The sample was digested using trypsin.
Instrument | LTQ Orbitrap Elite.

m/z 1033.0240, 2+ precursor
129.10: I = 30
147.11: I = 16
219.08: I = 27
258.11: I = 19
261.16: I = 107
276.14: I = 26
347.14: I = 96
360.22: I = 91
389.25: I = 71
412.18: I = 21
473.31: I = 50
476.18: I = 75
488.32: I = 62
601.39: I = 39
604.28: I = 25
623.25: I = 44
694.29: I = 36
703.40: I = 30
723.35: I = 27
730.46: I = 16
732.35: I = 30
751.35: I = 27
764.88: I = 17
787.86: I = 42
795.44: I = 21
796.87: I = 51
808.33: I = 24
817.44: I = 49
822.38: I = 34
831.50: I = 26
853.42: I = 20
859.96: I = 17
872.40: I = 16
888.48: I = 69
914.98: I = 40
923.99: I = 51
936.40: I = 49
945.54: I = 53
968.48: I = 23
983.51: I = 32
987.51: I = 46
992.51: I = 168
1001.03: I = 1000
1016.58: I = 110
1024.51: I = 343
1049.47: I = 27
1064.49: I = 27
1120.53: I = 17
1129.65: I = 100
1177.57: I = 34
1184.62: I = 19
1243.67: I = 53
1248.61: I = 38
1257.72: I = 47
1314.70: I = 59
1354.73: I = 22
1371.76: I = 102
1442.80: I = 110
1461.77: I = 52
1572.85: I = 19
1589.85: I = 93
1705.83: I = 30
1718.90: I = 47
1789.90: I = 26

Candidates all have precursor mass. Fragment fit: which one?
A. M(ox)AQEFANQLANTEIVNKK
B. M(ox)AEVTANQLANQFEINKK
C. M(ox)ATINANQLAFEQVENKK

Option A, M(ox)AQEFANQLANTEIVNKK.

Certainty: 98%
Marked peaks:
129.10  y1-H2O
147.11  y1
219.08  b2
258.11  int(QE)
347.14  b3
389.25  y3
412.18  b4-CH4SO
476.18  b4
488.32  y4
601.39  y5
623.25  b5
694.29  b6
730.46  y6
795.44  y14^2+
808.33  b7
831.50  y7
859.96  y15^2+
914.98  y16-H2O^2+
923.99  y16^2+
936.40  b8
945.54  y8
1001.03  p-CH4SO^2+
1016.58  y9
1024.51  p-NH3^2+
1049.47  b9
1120.53  b10
1129.65  y10
1257.72  y11
1354.73  y12-NH3
1371.76  y12
1442.80  y13
1572.85  y14-NH3
1589.85  y14
1718.90  y15